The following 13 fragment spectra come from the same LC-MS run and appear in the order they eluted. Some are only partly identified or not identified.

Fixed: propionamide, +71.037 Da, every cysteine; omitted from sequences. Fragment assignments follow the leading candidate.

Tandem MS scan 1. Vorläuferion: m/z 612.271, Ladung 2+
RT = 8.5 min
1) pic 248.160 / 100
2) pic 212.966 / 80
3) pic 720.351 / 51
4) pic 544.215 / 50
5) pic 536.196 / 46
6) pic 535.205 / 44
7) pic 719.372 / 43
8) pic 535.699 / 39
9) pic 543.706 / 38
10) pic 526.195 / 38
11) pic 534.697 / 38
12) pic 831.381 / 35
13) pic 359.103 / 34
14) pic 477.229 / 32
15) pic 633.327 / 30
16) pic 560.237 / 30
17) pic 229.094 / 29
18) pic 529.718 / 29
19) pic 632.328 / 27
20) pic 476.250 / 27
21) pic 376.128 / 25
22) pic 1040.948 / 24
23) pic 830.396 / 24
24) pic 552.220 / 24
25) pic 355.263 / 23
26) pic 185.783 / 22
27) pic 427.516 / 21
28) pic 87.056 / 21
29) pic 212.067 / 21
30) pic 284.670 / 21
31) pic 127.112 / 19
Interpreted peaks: 248.160 [y2 +TK], 477.229 [y4 +NN[Deamidated]], 633.327 [y6 +GV], 720.351 [y7 +S], 229.094 [b2 +NN], 376.128 [b3 +M[Oxidation]], 830.396 [y8-H2O], 831.381 [y8-NH3], 212.067 [b2-NH3], 359.103 [b3-NH3], 87.056 [a1]
Interpretation: NNM[Oxidation]QSGVNN[Deamidated]TK
Assignment confidence: 85%
Close rivals: NNM[Oxidation]QSGVN[Deamidated]NTK, 10%
Measured neutral mass: 1222.527 Da

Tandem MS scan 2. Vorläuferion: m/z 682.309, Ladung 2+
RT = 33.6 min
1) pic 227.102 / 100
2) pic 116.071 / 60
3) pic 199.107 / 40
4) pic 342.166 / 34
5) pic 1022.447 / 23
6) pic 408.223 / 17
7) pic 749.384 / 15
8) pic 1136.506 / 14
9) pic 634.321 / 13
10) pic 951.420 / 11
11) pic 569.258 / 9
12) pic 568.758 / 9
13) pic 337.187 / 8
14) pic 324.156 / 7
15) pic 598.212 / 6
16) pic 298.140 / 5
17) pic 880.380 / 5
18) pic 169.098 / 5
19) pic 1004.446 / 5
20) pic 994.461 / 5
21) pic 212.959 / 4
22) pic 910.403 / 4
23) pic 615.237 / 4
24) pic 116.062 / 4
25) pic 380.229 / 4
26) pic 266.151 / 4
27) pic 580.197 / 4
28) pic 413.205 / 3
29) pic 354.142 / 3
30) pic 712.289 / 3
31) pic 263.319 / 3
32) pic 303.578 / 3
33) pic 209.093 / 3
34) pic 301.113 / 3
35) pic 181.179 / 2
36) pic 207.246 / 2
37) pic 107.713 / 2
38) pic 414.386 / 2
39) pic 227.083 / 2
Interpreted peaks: 116.071 [y1 +P], 342.166 [y3 +PE], 413.205 [y4 +A], 749.384 [y8], 615.237 [b7], 712.289 [b8 +P], 880.380 [b10 +PA], 951.420 [b11 +A], 1022.447 [b12 +A], 227.102 [y2-H2O], 324.156 [y3-H2O], 634.321 [y7-H2O], 354.142 [b5-H2O], 598.212 [b7-NH3], 1004.446 [b12-H2O], 994.461 [a12], 169.098 [int(PA)], 266.151 [int(PPA)], 298.140 [int(APE)], 301.113 [int(GEN)], 337.187 [int(PPAA)], 408.223 [int(PPAAA)]
Interpretation: GAGGENEPPAAAPEP
Assignment confidence: 90%
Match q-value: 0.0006 | Measured neutral mass: 1362.603 Da | Specificity: one end was not made by the enzyme

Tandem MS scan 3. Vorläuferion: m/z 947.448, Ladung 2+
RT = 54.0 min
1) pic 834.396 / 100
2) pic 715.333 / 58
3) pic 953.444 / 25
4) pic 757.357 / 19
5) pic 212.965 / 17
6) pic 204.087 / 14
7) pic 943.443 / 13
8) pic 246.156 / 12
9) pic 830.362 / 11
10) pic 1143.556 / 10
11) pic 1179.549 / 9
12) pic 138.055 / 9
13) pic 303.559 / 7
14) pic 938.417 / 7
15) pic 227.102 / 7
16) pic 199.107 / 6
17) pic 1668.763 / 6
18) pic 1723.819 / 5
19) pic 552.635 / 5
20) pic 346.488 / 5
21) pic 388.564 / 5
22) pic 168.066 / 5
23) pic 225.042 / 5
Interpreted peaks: 246.156 [y2 +AR], 715.333 [y6], 830.362 [y7 +D], 943.443 [y8 +L], 1143.556 [y10 +SI], 757.357 [y14++], 834.396 [y16++ +PG], 227.102 [b2 +PE], 1179.549 [b12], 199.107 [a2]
Interpretation: PEPGPGSESILDPEQDAR
Assignment confidence: 90%
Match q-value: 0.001 | Measured neutral mass: 1892.881 Da | Specificity: one end was not made by the enzyme

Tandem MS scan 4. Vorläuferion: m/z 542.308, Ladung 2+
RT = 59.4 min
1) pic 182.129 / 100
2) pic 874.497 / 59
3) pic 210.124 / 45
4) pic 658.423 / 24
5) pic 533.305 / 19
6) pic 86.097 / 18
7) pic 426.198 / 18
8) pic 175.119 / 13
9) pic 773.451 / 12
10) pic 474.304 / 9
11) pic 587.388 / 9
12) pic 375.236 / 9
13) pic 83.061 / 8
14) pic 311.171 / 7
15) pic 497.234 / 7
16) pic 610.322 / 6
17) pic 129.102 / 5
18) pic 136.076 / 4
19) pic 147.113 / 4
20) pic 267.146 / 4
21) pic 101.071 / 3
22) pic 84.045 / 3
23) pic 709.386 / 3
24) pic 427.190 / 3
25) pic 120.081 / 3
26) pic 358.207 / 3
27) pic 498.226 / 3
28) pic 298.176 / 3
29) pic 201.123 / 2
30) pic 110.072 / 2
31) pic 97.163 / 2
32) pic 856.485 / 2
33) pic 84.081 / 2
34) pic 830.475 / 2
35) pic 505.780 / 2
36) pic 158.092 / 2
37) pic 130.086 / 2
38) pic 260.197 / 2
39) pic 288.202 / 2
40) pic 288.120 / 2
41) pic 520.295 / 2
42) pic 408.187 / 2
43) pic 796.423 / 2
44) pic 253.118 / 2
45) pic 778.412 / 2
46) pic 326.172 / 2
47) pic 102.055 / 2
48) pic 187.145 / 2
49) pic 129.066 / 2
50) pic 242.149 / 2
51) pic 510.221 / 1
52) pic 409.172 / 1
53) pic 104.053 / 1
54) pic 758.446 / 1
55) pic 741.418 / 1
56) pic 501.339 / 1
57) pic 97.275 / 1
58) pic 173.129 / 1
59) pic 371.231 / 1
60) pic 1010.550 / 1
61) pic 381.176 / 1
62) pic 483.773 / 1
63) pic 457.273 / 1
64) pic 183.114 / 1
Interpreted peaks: no ion series assigned
Interpretation: unassigned
Measured neutral mass: 1082.601 Da

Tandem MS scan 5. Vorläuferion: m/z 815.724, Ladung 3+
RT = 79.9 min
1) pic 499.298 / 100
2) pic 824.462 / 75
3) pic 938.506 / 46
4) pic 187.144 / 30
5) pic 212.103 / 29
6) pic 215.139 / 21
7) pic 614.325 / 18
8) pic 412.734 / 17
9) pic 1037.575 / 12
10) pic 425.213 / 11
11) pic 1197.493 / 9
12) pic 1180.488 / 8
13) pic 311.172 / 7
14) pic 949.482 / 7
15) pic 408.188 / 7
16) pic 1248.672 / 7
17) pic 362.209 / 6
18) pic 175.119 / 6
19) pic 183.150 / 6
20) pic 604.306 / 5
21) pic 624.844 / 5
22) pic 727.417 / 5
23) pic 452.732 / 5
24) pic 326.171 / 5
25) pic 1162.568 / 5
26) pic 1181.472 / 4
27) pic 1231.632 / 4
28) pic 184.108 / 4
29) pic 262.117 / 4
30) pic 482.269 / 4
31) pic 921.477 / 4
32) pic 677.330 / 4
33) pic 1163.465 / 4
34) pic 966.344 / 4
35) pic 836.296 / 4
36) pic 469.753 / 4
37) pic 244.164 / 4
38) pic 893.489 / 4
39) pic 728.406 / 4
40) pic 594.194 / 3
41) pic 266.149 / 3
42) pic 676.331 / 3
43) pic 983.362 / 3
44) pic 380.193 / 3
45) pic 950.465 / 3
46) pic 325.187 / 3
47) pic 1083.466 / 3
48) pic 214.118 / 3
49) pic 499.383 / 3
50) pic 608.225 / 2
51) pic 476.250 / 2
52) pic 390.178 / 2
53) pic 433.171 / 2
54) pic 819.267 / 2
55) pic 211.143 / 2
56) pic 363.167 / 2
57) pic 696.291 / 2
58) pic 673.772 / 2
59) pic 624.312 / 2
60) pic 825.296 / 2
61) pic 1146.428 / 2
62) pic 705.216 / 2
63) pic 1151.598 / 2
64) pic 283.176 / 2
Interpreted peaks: 175.119 [y1 +R], 499.298 [y4 +PNL], 614.325 [y5 +D], 727.417 [y6 +I], 824.462 [y7 +P], 412.734 [y7++], 938.506 [y8 +N], 469.753 [y8++], 1037.575 [y9 +V], 1248.672 [y11 +PN], 624.844 [y11++], 215.139 [b2 +TL], 362.209 [b3 +F], 476.250 [b4 +N], 604.306 [b5 +Q], 1083.466 [b8 +W[Dioxidation]M[Oxidation]N], 1197.493 [b9 +N], 482.269 [y4-NH3], 921.477 [y8-NH3], 1231.632 [y11-NH3], 1180.488 [b9-NH3], 187.144 [a2], 183.150 [int(PI-CO)], 184.108 [int(NP-CO)], 211.143 [int(PI)], 212.103 [int(NP)], 214.118 [int(NV)], 262.117 [int(FN)], 311.172 [int(PNV)], 325.187 [int(NPI)], 326.171 [int(PID)], 390.178 [int(FNQ)], 425.213 [int(NPNV)], 594.194 [int(W[Dioxidation]M[Oxidation]NN)]
Interpretation: TLFNQW[Dioxidation]M[Oxidation]NNPNVNPIDPNLR
Assignment confidence: 85%
Close rivals: something else, 15%
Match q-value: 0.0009 | Measured neutral mass: 2444.150 Da

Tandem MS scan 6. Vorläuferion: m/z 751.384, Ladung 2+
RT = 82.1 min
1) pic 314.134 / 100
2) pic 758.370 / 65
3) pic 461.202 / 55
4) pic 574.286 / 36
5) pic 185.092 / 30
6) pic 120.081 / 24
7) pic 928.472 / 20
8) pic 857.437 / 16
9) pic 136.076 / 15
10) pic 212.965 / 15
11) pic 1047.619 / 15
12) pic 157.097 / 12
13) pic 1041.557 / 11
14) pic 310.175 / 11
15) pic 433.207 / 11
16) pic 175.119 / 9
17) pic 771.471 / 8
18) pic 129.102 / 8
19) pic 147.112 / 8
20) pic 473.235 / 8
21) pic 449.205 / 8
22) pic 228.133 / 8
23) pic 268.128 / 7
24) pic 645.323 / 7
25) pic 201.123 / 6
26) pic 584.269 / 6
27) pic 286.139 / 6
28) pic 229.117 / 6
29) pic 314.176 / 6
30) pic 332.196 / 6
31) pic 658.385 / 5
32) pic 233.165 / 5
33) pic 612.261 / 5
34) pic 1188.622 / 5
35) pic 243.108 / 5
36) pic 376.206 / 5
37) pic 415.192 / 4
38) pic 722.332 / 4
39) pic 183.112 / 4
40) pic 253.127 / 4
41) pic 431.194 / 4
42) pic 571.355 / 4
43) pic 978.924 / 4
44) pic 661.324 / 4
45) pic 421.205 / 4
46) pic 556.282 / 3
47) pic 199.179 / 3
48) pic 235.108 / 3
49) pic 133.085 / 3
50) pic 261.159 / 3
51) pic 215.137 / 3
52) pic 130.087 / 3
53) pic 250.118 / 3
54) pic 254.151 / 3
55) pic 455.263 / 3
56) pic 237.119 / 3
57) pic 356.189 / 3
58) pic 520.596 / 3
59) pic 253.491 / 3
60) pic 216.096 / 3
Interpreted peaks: 147.112 [y1 +K], 310.175 [y2 +Y], 473.235 [y3 +Y], 758.370 [y6 +PST], 857.437 [y7 +V], 1041.557 [y9 +LA], 1188.622 [y10 +F], 185.092 [b2 +[Formyl]-GV], 314.134 [b3 +E], 461.202 [b4 +F], 574.286 [b5 +L], 645.323 [b6 +A], 928.472 [b9 +VPS], 129.102 [y1-H2O], 130.087 [y1-NH3], 157.097 [a2], 286.139 [a3], 433.207 [a4], 201.123 [int(VE-CO)], 229.117 [int(VE)], 233.165 [int(FL-CO)], 261.159 [int(FL)], 332.196 [int(FLA)], 449.205 [int(PSTY)], 612.261 [int(PSTYY)], 120.081 [immonium F], 136.076 [immonium Y]
Interpretation: [Formyl]-GVEFLAVPSTYYK
Assignment confidence: 90%
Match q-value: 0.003 | Measured neutral mass: 1500.753 Da

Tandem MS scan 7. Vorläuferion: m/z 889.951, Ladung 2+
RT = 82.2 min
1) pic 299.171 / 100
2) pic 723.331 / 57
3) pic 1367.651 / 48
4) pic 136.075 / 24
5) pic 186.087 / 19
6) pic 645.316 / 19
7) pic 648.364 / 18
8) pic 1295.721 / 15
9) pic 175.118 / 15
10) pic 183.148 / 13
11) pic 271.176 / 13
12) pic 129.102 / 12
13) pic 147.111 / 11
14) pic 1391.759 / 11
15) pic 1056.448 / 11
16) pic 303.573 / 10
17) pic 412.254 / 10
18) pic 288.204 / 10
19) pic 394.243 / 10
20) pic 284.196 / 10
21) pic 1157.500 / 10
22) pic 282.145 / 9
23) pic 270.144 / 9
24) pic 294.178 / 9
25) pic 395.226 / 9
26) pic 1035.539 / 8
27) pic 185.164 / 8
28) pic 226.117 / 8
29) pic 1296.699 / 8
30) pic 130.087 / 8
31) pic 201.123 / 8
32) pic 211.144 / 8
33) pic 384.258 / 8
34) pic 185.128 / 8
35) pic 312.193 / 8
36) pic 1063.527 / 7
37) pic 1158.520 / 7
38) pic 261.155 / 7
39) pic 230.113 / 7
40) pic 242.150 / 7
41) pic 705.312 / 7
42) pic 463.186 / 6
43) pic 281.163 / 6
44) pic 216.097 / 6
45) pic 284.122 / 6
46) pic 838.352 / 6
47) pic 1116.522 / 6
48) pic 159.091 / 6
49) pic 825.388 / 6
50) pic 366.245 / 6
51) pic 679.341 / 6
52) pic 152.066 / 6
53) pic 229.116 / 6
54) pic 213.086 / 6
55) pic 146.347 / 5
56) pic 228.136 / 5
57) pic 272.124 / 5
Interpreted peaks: 147.111 [y1 +K], 261.155 [y2 +N], 723.331 [y6], 838.352 [y7 +D], 1056.448 [y9 +FA], 1157.500 [y10 +T], 1367.651 [y12 +PL], 186.087 [b2 +QG], 299.171 [b3 +L], 412.254 [b4 +L], 129.102 [y1-H2O], 130.087 [y1-NH3], 705.312 [y6-H2O], 281.163 [b3-H2O], 282.145 [b3-NH3], 394.243 [b4-H2O], 395.226 [b4-NH3], 271.176 [a3], 384.258 [a4], 183.148 [int(LP-CO)], 211.144 [int(LP)], 284.196 [int(GLL)], 294.178 [int(PLT-H2O)], 312.193 [int(PLT)], 136.075 [immonium Y]
Interpretation: QGLLPLTFADP[Oxidation]ADYNK
Assignment confidence: 70%
Close rivals: something else, 30%
Measured neutral mass: 1777.887 Da

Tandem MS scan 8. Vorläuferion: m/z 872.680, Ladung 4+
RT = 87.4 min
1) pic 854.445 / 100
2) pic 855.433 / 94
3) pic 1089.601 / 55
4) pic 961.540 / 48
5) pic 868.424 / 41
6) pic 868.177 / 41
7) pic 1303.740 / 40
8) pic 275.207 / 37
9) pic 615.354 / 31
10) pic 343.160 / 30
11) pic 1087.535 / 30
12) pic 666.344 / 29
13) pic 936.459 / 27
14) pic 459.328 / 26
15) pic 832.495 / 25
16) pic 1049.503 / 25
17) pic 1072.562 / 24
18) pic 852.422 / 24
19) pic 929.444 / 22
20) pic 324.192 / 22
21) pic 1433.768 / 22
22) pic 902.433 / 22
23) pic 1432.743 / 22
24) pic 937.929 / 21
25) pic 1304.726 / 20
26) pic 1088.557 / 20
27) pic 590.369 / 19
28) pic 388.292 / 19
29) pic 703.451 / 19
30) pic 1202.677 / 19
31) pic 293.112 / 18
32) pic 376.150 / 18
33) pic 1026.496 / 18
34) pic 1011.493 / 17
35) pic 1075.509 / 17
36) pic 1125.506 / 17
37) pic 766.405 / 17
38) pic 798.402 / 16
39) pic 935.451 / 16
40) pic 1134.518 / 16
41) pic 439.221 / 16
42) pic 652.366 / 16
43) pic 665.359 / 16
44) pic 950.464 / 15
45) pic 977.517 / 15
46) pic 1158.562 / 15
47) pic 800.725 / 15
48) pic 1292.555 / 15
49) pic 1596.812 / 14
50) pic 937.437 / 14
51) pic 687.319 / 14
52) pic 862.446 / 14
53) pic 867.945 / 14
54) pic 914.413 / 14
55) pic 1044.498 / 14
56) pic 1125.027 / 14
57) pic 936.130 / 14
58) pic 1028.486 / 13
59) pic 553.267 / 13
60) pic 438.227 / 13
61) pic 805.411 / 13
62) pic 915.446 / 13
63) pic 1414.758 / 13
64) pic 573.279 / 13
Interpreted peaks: 275.207 [y2 +KK], 388.292 [y3 +L], 459.328 [y4 +A], 590.369 [y5 +M], 703.451 [y6 +L], 832.495 [y7 +E], 961.540 [y8 +E], 1089.601 [y9 +Q], 1202.677 [y10 +L], 1303.740 [y11 +T], 652.366 [y11++], 862.446 [y14++ +QYE], 935.451 [y23+++], 1049.503 [y26+++ +DNL], 1044.498 [b9], 1072.562 [y9-NH3], 1414.758 [y12-H2O], 324.192 [b3-NH3], 439.221 [b4-NH3], 553.267 [b5-NH3], 665.359 [b6-H2O], 666.344 [b6-NH3], 766.405 [b7-H2O], 1026.496 [b9-H2O], 937.437 [b16-H2O++], 937.929 [b16-NH3++], 868.177 [p-NH3++++], 293.112 [int(YE)], 343.160 [int(LDN)], 868.424 [p-NH3++++ 13C]
Interpretation: QVLDNLTMEKSDLEM[Oxidation]QYETLQEELMALKK isolated at M+1
Assignment confidence: 55%
Close rivals: QVLDNLTMEKSDLEM[Oxidation]Q[Deamidated]YETLQEELMALKK, 30%; something else, 15%
Measured neutral mass: 3486.691 Da (M+1 peak)

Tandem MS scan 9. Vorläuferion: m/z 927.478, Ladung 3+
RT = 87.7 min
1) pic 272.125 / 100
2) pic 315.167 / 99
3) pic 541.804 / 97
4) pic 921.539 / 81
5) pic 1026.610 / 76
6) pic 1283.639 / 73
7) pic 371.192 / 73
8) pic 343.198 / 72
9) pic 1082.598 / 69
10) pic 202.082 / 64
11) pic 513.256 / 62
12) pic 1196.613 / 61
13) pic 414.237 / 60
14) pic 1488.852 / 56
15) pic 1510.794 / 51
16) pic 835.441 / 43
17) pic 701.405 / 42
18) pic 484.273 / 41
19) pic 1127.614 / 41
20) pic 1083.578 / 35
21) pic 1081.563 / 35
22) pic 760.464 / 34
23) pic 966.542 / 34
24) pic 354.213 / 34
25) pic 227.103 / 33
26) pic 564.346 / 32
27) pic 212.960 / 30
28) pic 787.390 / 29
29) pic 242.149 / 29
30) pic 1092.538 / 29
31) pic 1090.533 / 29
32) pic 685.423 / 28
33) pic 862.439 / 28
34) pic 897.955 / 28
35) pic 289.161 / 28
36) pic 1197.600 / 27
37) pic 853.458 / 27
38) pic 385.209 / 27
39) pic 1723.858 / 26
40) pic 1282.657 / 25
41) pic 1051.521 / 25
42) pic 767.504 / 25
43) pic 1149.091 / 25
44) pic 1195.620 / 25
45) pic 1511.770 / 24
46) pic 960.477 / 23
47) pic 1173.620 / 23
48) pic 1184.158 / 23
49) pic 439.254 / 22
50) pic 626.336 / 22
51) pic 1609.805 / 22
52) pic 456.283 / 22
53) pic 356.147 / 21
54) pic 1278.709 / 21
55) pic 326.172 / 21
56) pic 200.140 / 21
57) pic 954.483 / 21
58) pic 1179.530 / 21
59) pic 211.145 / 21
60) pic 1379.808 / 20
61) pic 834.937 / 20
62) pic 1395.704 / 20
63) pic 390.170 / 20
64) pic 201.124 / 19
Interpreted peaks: 289.161 [y3 +GGR], 513.256 [y5 +SH], 626.336 [y6 +L], 853.458 [y8 +NL], 966.542 [y9 +L], 1081.563 [y10 +D], 1196.613 [y11 +N[Deamidated]], 1283.639 [y12 +S], 1609.805 [y15 +VNL], 1723.858 [y16 +N], 862.439 [y16++], 897.955 [y17++ +A], 954.483 [y18++ +L], 1092.538 [y20++ +EM[Oxidation]], 1149.091 [y21++ +I], 272.125 [b3 +GVD], 371.192 [b4 +V], 484.273 [b5 +I], 835.441 [y8-H2O], 343.198 [a4], 456.283 [a5], 315.167 [int(NLS)], 390.170 [int(IEM[Oxidation])], 414.237 [int(VNLS)]
Interpretation: GVDVIIEM[Oxidation]LANVNLSN[Deamidated]DLNLLSHGGR
Assignment confidence: 65%
Close rivals: GVDVIIEM[Oxidation]LAN[Deamidated]VNLSNDLNLLSHGGR, 15%; GVDVIIEM[Oxidation]LANVN[Deamidated]LSNDLNLLSHGGR, 15%
Measured neutral mass: 2779.412 Da

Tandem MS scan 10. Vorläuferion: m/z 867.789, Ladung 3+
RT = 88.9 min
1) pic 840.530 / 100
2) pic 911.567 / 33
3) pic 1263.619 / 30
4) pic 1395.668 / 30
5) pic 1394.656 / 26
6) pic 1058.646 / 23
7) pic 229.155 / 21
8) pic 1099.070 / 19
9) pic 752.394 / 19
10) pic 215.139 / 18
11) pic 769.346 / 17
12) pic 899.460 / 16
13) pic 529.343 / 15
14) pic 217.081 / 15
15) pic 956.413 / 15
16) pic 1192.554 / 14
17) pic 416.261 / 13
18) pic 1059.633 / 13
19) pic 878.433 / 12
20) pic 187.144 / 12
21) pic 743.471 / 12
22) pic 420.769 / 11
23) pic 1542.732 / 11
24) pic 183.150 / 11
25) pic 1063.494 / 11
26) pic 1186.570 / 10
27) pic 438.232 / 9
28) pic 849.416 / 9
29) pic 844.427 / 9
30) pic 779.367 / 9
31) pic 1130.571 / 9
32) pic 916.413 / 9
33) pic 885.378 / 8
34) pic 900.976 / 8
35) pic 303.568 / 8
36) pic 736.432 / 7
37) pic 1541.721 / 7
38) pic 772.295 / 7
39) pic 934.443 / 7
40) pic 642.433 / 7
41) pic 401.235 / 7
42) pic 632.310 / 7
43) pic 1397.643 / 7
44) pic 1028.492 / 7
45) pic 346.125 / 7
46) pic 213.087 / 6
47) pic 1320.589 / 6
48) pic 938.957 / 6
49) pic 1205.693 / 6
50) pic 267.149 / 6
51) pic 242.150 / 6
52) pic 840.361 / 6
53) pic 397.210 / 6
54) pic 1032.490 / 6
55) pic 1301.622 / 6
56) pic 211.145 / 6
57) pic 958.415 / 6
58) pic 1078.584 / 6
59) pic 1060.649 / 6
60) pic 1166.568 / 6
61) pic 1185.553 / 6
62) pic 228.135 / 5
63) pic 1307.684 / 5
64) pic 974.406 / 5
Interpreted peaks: 416.261 [y4], 529.343 [y5 +L], 642.433 [y6 +I], 743.471 [y7 +T], 840.530 [y8 +P], 420.769 [y8++], 911.567 [y9 +A], 1058.646 [y10 +F], 1205.693 [y11 +F], 215.139 [b2 +TL], 736.432 [b7], 1263.619 [b12], 632.310 [b12++], 1394.656 [b13 +M], 1541.721 [b14 +F], 187.144 [a2], 213.087 [int(PD)], 242.150 [int(GLA)], 1395.668 [b13 13C], 1542.732 [b14 13C]
Interpretation: TLLVTAHPDDEAMFFAPTILGLAR isolated at M+2
Assignment confidence: 90%
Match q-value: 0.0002 | Measured neutral mass: 2600.345 Da (M+2 peak)

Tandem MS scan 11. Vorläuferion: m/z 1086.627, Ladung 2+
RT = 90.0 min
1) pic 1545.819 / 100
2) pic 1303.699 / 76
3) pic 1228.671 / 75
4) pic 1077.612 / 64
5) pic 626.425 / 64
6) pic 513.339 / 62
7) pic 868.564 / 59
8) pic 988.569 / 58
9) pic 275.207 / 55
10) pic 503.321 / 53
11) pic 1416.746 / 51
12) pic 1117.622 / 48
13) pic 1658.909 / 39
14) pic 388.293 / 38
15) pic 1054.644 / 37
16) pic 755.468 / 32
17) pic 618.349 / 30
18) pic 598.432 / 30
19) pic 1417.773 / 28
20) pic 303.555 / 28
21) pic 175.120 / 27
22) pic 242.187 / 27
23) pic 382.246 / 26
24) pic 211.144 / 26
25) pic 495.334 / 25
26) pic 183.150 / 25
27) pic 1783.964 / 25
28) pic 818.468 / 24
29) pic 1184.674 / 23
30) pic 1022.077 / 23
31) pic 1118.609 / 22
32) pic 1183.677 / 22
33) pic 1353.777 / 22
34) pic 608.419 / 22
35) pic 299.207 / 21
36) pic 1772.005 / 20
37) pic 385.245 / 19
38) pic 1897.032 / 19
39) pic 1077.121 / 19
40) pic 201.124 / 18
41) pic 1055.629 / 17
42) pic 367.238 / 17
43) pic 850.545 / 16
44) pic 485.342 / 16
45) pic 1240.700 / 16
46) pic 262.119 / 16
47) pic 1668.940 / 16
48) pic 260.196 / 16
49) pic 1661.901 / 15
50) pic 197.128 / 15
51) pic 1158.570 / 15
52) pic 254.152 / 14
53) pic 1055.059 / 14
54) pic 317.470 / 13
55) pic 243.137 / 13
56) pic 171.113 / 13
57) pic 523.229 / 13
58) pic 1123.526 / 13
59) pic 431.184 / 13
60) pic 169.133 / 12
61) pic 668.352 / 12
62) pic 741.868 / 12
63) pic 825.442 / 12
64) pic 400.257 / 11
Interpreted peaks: 275.207 [y2 +KK], 388.293 [y3 +I], 503.321 [y4 +D], 618.349 [y5 +D], 818.468 [y7 +TV], 988.569 [y9 +GL], 1117.622 [y10 +E], 1303.699 [y11 +W], 1416.746 [y12 +L], 1545.819 [y13 +E], 1658.909 [y14 +I], 1772.005 [y15 +L], 1022.077 [y18++ +GLT], 299.207 [b3 +KGL], 400.257 [b4 +T], 513.339 [b5 +L], 626.425 [b6 +I], 755.468 [b7 +E], 868.564 [b8 +L], 1054.644 [b9 +W], 1183.677 [b10 +E], 1240.700 [b11 +G], 1353.777 [b12 +L], 1668.940 [b15 +TVD], 1783.964 [b16 +D], 1897.032 [b17 +I], 382.246 [b4-H2O], 495.334 [b5-H2O], 608.419 [b6-H2O], 850.545 [b8-H2O], 598.432 [a6], 1077.121 [p-H2O++], 1077.612 [p-NH3++], 171.113 [int(GL)], 201.124 [int(TV)], 242.187 [int(IK)], 243.137 [int(IE)], 385.245 [int(GLTL)], 1184.674 [b10 13C]
Interpretation: KGLTLIELWEGLTVDDIKK isolated at M+1
Assignment confidence: 99%
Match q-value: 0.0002 | Measured neutral mass: 2171.239 Da (M+1 peak)

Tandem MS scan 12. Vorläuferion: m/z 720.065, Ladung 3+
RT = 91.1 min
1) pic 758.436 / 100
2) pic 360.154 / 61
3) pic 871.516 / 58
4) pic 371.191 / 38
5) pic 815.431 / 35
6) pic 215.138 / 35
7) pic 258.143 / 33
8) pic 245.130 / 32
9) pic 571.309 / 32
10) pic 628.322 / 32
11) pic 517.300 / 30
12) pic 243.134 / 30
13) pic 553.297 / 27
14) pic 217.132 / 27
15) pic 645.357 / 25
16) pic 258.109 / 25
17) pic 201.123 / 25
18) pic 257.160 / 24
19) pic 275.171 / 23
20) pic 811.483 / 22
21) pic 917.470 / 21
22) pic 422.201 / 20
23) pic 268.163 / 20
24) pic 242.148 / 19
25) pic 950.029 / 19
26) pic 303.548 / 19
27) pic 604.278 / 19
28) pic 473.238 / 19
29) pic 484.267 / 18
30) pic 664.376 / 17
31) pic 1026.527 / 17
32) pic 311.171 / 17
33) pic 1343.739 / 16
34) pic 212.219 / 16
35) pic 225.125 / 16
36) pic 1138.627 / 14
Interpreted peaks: 275.171 [y2 +QK], 517.300 [y4 +E[Methyl]V], 645.357 [y5 +Q], 758.436 [y6 +L], 871.516 [y7 +L], 1343.739 [y11], 243.134 [b2 +IE], 371.191 [b3 +Q], 571.309 [b5 +LS], 815.431 [b7 +PF], 257.160 [y2-H2O], 258.143 [y2-NH3], 628.322 [y5-NH3], 950.029 [y16-NH3++], 225.125 [b2-H2O], 553.297 [b5-H2O], 215.138 [a2], 201.123 [int(LS)], 217.132 [int(PF-CO)], 242.148 [int(QL)], 245.130 [int(PF)], 258.109 [int(EQ)], 360.154 [int(PFD)], 473.238 [int(PFDL)], 604.278 [int(PFPFD)]
Interpretation: IEQLSPFPFDLLLQE[Methyl]VQK
Assignment confidence: 90%
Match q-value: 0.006 | Measured neutral mass: 2157.173 Da

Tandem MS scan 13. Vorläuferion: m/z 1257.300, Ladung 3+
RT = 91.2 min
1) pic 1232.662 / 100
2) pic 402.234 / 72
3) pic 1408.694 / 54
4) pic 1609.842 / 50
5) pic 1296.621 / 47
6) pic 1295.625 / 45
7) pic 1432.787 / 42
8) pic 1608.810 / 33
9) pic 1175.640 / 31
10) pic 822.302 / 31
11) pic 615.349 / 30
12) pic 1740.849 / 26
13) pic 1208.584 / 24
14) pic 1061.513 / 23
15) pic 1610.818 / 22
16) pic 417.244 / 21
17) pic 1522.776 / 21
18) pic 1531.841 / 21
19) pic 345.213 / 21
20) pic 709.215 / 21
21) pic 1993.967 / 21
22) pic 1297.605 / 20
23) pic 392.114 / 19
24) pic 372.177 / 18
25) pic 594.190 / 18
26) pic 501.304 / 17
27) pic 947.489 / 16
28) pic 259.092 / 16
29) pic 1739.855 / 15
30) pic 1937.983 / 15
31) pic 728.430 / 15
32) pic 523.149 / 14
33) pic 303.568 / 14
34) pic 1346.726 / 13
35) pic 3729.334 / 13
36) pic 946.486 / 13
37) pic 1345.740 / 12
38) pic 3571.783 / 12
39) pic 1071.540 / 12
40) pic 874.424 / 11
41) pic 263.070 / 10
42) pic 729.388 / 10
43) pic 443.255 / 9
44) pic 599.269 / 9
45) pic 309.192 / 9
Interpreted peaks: 345.213 [y3 +PTK], 402.234 [y4 +G], 501.304 [y5 +V], 615.349 [y6 +N], 728.430 [y7 +L], 1175.640 [y11], 1232.662 [y12 +G], 1345.740 [y13 +L], 1432.787 [y14 +S], 1531.841 [y15 +V], 263.070 [b2 +DM[Oxidation]], 392.114 [b3 +E], 523.149 [b4 +M], 594.190 [b5 +A], 709.215 [b6 +D], 822.302 [b7 +I]
Interpretation: DM[Oxidation]EMADITNESTIISELVQTVSLGGNYLLNVGPTK isolated at M+1
Assignment confidence: 80%
Close rivals: DM[Oxidation]EMADITN[Deamidated]ESTIISELVQTVSLGGNYLLNVGPTK, 5%
Measured neutral mass: 3768.878 Da (M+1 peak)

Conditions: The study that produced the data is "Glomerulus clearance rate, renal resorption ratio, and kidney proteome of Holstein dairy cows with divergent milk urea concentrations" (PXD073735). The sample comes from Bos taurus. Recorded for this sample: strain: German Holstein; material: kidney cortex and medulla; medium: total mixed ration, 15% crude protein. Proteins were digested with trypsin. MS/MS acquired on Q Exactive HF.